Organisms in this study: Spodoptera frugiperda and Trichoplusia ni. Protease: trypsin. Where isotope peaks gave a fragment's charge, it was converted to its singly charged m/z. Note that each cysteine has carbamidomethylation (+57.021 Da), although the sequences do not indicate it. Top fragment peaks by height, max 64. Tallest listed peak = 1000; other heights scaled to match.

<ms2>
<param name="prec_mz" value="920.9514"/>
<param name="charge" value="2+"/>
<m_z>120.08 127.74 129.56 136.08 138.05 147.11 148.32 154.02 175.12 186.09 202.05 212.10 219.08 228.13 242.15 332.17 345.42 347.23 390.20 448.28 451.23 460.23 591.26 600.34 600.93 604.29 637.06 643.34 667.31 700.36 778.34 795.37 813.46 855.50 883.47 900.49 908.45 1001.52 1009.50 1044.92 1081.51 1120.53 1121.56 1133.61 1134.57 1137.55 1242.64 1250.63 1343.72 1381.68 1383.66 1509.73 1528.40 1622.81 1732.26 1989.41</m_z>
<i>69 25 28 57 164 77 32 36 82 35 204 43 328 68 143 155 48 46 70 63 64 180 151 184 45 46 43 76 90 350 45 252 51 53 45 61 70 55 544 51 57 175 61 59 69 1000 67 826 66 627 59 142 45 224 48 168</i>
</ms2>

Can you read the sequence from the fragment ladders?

Converting the precursor at m/z 920.9514 (2+) to neutral mass gives 1839.888 Da.

y series from the C-terminal end, starting value H2O + H+ (19.018):
y1 175.12: +156.10 = R
y3 451.23: +276.11 = possibly E + F
y5 667.31: +216.08 = possibly D + T, or E + S
y6 795.37: +128.06 = Q
y7 908.45: +113.08 = L/I
y8 1009.50: +101.05 = T
y9 1137.55: +128.05 = Q
y10 1250.63: +113.08 = L/I
y11 1381.68: +131.05 = M
y12 1509.73: +128.05 = Q
y13 1622.81: +113.08 = L/I
Last y ion to MH+: 218.09 = possibly A + M(+15.99), or M + S

b-ion ladder, read starting at the N-terminus, from a single proton (1.007):
b2 219.08: +218.07 = possibly A + M(+15.99), or M + S
b3 332.17: +113.09 = L/I
b4 460.23: +128.06 = Q
b5 591.26: +131.03 = M

These singly charged ions give only part of the sequence: [218.07]LQMLQTLQ[216.08][276.11]R. Each L may be isoleucine.

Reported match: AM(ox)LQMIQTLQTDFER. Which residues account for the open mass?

AM(ox) accounts for the 218.07 gap (calc. 218.073).
TD accounts for the 216.08 gap (calc. 216.075).
FE accounts for the 276.11 gap (calc. 276.111).
Its calculated mass is 1839.886 Da, and the precursor gives 1839.888.

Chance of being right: 99%
Marked peaks:
* 120.08 = imm. F
* 175.12 = y1
* 219.08 = b2
* 242.15 = LQ internal
* 332.17 = b3
* 451.23 = y3
* 460.23 = b4
* 591.26 = b5
* 667.31 = y5
* 778.34 = y6-NH3
* 795.37 = y6
* 908.45 = y7
* 1009.50 = y8
* 1120.53 = y9-NH3
* 1137.55 = y9
* 1250.63 = y10
* 1381.68 = y11
* 1509.73 = y12
* 1622.81 = y13